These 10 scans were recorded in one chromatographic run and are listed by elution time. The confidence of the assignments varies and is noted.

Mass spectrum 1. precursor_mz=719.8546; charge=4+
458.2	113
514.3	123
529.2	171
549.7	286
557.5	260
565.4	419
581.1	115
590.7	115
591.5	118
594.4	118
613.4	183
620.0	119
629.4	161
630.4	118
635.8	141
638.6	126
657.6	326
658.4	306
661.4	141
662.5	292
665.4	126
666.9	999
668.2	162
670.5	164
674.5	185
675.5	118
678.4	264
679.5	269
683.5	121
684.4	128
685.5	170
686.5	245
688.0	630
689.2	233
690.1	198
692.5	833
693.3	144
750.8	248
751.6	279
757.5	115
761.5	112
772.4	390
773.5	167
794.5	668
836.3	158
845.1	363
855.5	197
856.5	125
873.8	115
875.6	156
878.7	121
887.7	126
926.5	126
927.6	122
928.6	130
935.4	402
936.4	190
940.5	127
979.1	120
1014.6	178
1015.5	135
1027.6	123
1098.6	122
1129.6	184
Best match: GQDDKVLVATC[Carbamidomethyl]TSAN[Deamidated]GKPPSAVSWETR at M+1
Match probability: 85%
Modified residues: carbamidomethylation on C11 and deamidation on N15
Calculated mass: 2874.3818 Da
Explained intensity: 29%
Organism: Mus musculus
Measured neutral mass: 2875.389 Da (M+1 peak)
Peak labels: 514.3 -> b10++, 565.4 -> y10++, 591.5 -> y4, 594.4 -> b11++, 661.4 -> y5-NH3, 678.4 -> y5, 772.4 -> b15-H2O++ or y22-H2O+++, 794.5 -> y15++, 845.1 -> y16++, 855.5 -> b8, 856.5 -> b8 M+1, 926.5 -> b9, 935.4 -> y8, 936.4 -> y8 M+1, 1014.6 -> b20++ or y9-H2O, 1027.6 -> b10, 1129.6 -> y10

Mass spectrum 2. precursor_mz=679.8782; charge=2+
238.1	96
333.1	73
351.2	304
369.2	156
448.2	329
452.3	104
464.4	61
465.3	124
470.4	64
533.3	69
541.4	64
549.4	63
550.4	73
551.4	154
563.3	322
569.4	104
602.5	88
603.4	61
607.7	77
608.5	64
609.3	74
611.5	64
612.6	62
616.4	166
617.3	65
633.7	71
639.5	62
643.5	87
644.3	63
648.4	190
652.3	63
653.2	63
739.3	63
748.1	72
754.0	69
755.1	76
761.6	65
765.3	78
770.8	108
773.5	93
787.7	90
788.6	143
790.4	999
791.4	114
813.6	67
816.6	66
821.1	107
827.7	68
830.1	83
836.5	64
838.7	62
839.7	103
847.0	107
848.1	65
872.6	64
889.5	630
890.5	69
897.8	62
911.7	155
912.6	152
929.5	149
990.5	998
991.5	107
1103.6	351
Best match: [Formyl]-VKLTVNLDC[Carbamidomethyl]IR
Match probability: 85%
Modified residues: formylation on the N-terminus and carbamidomethylation on C9
Calculated mass: 1357.7388 Da
Precursor error: +2.3 ppm
Explained intensity: 57%
Measured neutral mass: 1357.742 Da
Peak labels: 238.1 -> b2-H2O, 351.2 -> b3-H2O, 369.2 -> b3, 448.2 -> y3, 452.3 -> b4-H2O, 470.4 -> b4, 541.4 -> a5, 551.4 -> b5-H2O, 563.3 -> y4, 569.4 -> b5, 616.4 -> y10++, 790.4 -> y6, 791.4 -> y6 M+1, 889.5 -> y7, 890.5 -> y7 M+1, 990.5 -> y8, 991.5 -> y8 M+1, 1103.6 -> y9

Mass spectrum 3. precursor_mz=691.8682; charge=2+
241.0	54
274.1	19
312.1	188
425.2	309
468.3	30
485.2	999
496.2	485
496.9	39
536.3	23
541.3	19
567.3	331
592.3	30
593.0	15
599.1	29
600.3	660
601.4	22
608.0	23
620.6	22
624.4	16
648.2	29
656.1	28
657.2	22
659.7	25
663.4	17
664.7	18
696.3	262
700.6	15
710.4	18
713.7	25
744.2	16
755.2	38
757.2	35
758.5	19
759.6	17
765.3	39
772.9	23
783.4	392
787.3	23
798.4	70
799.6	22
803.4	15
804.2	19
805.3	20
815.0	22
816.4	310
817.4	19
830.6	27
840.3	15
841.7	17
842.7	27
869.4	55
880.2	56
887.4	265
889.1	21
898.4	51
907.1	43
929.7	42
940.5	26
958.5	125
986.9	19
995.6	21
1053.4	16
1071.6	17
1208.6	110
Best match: [Formyl]-VLALAAESDPNVR
Match probability: 90%
Modified residues: formylation on the N-terminus
Calculated mass: 1381.7201 Da
Precursor error: +1.2 ppm
Explained intensity: 83%
Measured neutral mass: 1381.722 Da
Peak labels: 241.0 -> b2, 274.1 -> y2, 312.1 -> b3, 425.2 -> b4, 485.2 -> y4, 496.2 -> b5, 536.3 -> y10++, 567.3 -> b6, 600.3 -> y5, 601.4 -> y5 M+1, 696.3 -> b7, 765.3 -> b8-H2O, 783.4 -> b8, 798.4 -> y7-H2O, 799.6 -> y7-H2O M+1, 816.4 -> y7, 817.4 -> y7 M+1, 869.4 -> y8-H2O, 887.4 -> y8, 898.4 -> b9, 940.5 -> y9-H2O, 958.5 -> y9, 995.6 -> b10, 1208.6 -> b12

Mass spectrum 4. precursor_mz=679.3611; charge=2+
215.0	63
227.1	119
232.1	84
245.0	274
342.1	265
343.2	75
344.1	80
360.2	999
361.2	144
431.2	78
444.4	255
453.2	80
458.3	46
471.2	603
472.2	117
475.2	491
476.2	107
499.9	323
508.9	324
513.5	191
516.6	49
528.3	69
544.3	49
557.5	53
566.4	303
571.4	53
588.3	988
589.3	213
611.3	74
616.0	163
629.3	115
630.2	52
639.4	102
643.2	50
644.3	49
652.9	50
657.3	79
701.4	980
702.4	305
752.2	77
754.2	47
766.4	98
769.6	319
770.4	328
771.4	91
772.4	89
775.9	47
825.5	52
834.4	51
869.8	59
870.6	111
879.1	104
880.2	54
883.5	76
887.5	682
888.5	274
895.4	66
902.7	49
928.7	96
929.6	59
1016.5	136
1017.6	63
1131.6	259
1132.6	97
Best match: [Formyl]-VVDEWLLDKGR
Match probability: 90%
Modified residues: formylation on the N-terminus
Calculated mass: 1356.7038 Da
Precursor error: +2.9 ppm
Explained intensity: 75%
Measured neutral mass: 1356.708 Da
Peak labels: 227.1 -> b2, 232.1 -> y2, 342.1 -> b3, 360.2 -> y3, 361.2 -> y3 M+1, 444.4 -> y7++, 453.2 -> b4-H2O, 458.3 -> y4-NH3, 471.2 -> b4, 472.2 -> b4 M+1, 475.2 -> y4, 476.2 -> y4 M+1, 508.9 -> y8++, 566.4 -> y9++, 571.4 -> y5-NH3, 588.3 -> y5, 589.3 -> y5 M+1, 616.0 -> y10++, 629.3 -> a5, 657.3 -> b5, 701.4 -> y6, 702.4 -> y6 M+1, 770.4 -> b6, 771.4 -> b6 M+1, 870.6 -> y7-NH3, 883.5 -> b7, 887.5 -> y7, 888.5 -> y7 M+1, 1016.5 -> y8, 1017.6 -> y8 M+1, 1131.6 -> y9, 1132.6 -> y9 M+1

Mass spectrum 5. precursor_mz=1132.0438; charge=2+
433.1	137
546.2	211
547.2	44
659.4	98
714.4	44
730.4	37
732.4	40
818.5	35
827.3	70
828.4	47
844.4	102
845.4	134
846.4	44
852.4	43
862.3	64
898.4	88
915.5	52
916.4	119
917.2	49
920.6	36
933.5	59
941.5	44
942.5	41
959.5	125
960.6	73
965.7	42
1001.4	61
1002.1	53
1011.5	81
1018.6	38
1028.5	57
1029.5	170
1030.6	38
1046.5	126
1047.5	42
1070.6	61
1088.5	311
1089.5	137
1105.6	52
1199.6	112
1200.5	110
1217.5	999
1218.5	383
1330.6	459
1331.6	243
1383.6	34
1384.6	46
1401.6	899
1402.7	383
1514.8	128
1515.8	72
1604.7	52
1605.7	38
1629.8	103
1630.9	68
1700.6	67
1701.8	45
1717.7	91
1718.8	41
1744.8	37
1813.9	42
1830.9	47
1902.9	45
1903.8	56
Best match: FNVGTDDIAIEES[Formyl]NAIINDGK
Match probability: 90%
Modified residues: formylation on S13
Calculated mass: 2262.0652 Da
Precursor error: +3.5 ppm
Explained intensity: 88%
Measured neutral mass: 2262.073 Da
Peak labels: 433.1 -> y4, 546.2 -> y5, 547.2 -> y5 M+1, 659.4 -> y6, 730.4 -> y7, 732.4 -> b7-NH3, 827.3 -> y8-NH3, 828.4 -> y8-NH3 M+1, 844.4 -> y8 or b8-H2O, 845.4 -> b8-NH3, 846.4 -> b8-NH3 M+1, 862.3 -> b8, 915.5 -> b9-H2O, 916.4 -> b9-NH3, 933.5 -> b9, 941.5 -> y9-H2O, 959.5 -> y9, 960.6 -> y9 M+1, 1001.4 -> y19++, 1028.5 -> b10-H2O, 1029.5 -> b10-NH3, 1030.6 -> b10-NH3 M+1, 1046.5 -> b10, 1047.5 -> b10 M+1, 1070.6 -> y10-H2O, 1088.5 -> y10, 1089.5 -> y10 M+1, 1199.6 -> y11-H2O, 1217.5 -> y11, 1218.5 -> y11 M+1, 1330.6 -> y12, 1331.6 -> y12 M+1, 1383.6 -> y13-H2O, 1384.6 -> y13-NH3, 1401.6 -> y13, 1402.7 -> y13 M+1, 1514.8 -> y14, 1604.7 -> b15, 1605.7 -> b15 M+1, 1629.8 -> y15, 1630.9 -> y15 M+1, 1717.7 -> b16, 1718.8 -> b16 M+1, 1744.8 -> y16, 1813.9 -> b17-NH3, 1830.9 -> b17, 1902.9 -> y18, 1903.8 -> y18 M+1

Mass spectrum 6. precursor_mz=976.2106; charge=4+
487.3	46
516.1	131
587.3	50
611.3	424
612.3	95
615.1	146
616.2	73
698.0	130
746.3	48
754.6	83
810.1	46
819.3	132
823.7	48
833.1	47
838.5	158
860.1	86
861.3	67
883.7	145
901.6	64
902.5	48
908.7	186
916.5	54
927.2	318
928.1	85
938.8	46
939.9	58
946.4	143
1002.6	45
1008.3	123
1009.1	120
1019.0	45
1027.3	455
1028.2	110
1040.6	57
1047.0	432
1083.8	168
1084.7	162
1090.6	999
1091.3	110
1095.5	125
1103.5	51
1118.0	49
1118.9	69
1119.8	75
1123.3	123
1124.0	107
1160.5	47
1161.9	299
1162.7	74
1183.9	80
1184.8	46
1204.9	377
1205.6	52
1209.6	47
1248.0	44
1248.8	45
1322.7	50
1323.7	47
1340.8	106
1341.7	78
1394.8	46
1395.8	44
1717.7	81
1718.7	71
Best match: EC[Carbamidomethyl]EDVMDWINDKEAIVTSEELGQDLEHVEVLQK at M+1
Match probability: 80%
Measured neutral mass: 3900.813 Da (M+1 peak)
Peak labels: 487.3 -> y4, 516.1 -> b4-H2O, 615.1 -> b5-H2O, 698.0 -> y12++, 746.3 -> b6-H2O, 754.6 -> y13++, 819.3 -> y14++, 833.1 -> b13++, 883.7 -> y15++, 908.7 -> y24+++, 927.2 -> y16++, 946.4 -> y25+++, 1008.3 -> y26+++, 1027.3 -> y18++, 1083.8 -> y19++, 1090.6 -> y28+++, 1123.3 -> y29+++, 1124.0 -> b19-H2O++, 1160.5 -> b9-H2O, 1161.9 -> y30+++, 1183.9 -> y21++, 1204.9 -> y31+++, 1209.6 -> y10, 1394.8 -> y12, 1395.8 -> y12 M+1, 1717.7 -> b14-H2O

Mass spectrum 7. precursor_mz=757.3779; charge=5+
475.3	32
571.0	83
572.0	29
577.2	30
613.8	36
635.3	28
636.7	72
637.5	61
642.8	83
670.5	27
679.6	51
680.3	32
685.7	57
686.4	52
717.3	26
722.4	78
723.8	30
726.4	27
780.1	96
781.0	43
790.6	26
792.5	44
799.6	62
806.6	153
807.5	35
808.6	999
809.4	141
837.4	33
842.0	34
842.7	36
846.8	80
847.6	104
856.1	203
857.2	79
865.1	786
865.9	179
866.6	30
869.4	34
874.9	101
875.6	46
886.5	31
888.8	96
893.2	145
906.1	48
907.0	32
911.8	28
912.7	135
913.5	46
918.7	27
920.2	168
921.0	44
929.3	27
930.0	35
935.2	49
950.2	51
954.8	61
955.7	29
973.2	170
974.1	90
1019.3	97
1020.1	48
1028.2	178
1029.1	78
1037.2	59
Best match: LTC[Carbamidomethyl]N[Deamidated]DTSAALLISHIVQSEIGDFDEALDREHLAK
Match probability: 70%
Measured neutral mass: 3781.853 Da
Peak labels: 780.1 -> y13++, 806.6 -> b15++, 856.1 -> b16++, 865.1 -> y15++, 874.9 -> y23+++, 912.7 -> y24+++, 920.2 -> b17++, 935.2 -> b9, 973.2 -> y17++, 1028.2 -> b19++ or y18-H2O++

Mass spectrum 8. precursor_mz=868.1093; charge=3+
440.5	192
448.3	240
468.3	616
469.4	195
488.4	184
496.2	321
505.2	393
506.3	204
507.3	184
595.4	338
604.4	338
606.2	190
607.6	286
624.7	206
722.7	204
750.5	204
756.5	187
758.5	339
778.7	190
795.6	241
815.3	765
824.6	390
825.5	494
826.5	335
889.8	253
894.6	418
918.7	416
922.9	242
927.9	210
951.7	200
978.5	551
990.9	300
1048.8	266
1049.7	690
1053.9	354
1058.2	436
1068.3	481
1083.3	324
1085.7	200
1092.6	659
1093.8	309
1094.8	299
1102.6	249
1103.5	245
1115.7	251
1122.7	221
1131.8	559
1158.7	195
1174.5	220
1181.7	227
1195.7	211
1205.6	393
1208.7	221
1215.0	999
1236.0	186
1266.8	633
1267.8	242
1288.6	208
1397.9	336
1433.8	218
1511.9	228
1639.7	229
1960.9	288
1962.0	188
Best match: AGLILPTELWTAMLNYGYVGC[Trioxidation]IR
Match probability: 85%
Modified residues: trioxidation on C21
Calculated mass: 2601.2971 Da
Precursor error: +3.4 ppm
Explained intensity: 44%
Measured neutral mass: 2601.306 Da
Peak labels: 440.5 -> a5, 468.3 -> b5, 469.4 -> b5 M+1, 496.2 -> y4, 595.4 -> y5, 758.5 -> y6, 795.6 -> b8, 815.3 -> y7, 894.6 -> b16++, 922.9 -> b17++, 978.5 -> y8, 1053.9 -> b19++, 1068.3 -> y18++, 1092.6 -> y9, 1093.8 -> y9 M+1, 1115.7 -> y19-H2O++, 1195.7 -> b11, 1205.6 -> y10, 1215.0 -> b22++, 1266.8 -> b12, 1267.8 -> b12 M+1, 1397.9 -> b13

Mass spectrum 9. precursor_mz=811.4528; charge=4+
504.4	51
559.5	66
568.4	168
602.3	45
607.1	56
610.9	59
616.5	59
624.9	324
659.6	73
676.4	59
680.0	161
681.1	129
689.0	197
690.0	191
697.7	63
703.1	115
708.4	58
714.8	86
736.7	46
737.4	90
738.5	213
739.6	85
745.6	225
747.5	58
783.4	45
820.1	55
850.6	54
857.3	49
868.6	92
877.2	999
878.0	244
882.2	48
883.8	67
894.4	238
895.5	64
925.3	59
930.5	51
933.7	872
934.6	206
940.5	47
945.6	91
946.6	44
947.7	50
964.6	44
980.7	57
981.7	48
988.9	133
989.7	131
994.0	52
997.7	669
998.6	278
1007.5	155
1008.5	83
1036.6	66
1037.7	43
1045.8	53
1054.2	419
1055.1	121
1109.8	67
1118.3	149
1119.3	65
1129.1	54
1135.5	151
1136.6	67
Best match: TASHPITGEIQLQINYDLGNLIIHILQAR at M+1
Match probability: 98%
Modified residues: none
Calculated mass: 3240.7619 Da
Explained intensity: 61%
Organism: Mus musculus
Measured neutral mass: 3241.782 Da (M+1 peak)
Peak labels: 568.4 -> b11++, 624.9 -> b12++, 689.0 -> b13++, 703.1 -> y18+++, 708.4 -> b7, 737.4 -> y6, 738.5 -> y13++, 745.6 -> b14++, 820.1 -> y14++, 850.6 -> y7, 877.2 -> y15++, 894.4 -> b9, 895.5 -> b9 M+1, 933.7 -> y16++, 945.6 -> y8-H2O, 997.7 -> y17++, 1007.5 -> b10, 1008.5 -> b10 M+1, 1054.2 -> y18++, 1118.3 -> y19++, 1135.5 -> b11, 1136.6 -> b11 M+1

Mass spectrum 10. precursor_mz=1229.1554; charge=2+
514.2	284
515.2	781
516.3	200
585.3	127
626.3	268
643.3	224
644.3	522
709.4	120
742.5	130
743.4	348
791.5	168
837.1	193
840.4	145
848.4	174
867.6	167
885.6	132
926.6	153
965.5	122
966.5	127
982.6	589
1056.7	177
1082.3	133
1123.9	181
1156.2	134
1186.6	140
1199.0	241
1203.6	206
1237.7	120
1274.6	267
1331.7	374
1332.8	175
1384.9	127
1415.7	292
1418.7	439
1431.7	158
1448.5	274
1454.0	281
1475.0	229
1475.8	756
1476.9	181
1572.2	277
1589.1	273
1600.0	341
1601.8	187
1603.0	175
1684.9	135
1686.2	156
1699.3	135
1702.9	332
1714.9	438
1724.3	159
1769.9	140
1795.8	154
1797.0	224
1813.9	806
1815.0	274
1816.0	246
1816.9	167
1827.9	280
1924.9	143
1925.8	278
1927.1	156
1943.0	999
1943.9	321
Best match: DGAVSLVINLGSGAFEAIVEPVN[Deamidated]GK
Match probability: 65%
Measured neutral mass: 2456.296 Da
Peak labels: 515.2 -> y5, 516.3 -> y5 M+1, 626.3 -> y6-H2O, 644.3 -> y6, 743.4 -> y7, 965.5 -> b10-NH3, 982.6 -> b10, 1056.7 -> y10, 1186.6 -> y11-NH3, 1203.6 -> y11, 1237.7 -> b14-NH3, 1274.6 -> y12, 1331.7 -> y13, 1332.8 -> y13 M+1, 1418.7 -> y14, 1475.8 -> y15, 1476.9 -> y15 M+1, 1601.8 -> b17, 1603.0 -> b17 M+1, 1684.9 -> y17-H2O, 1702.9 -> y17, 1714.9 -> b18, 1797.0 -> b19-NH3, 1813.9 -> b19, 1815.0 -> b19 M+1, 1816.0 -> y18, 1816.9 -> y18 M+1, 1943.0 -> b20, 1943.9 -> b20 M+1

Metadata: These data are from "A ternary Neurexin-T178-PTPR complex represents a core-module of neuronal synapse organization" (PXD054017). The study covers Mus musculus and Rattus norvegicus. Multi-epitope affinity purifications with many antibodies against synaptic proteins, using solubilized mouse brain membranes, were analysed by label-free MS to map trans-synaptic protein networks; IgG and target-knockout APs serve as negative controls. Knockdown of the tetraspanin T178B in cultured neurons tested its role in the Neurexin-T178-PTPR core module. Recorded for this sample: material: brain membrane fraction; treatment: affinity purification with anti-NRX1-3; method: Orbitrap Elite, CID top10. Proteolytic enzyme: trypsin. Fragmentation by CID. Low-resolution MS/MS; allow 0.5 m/z on fragment masses.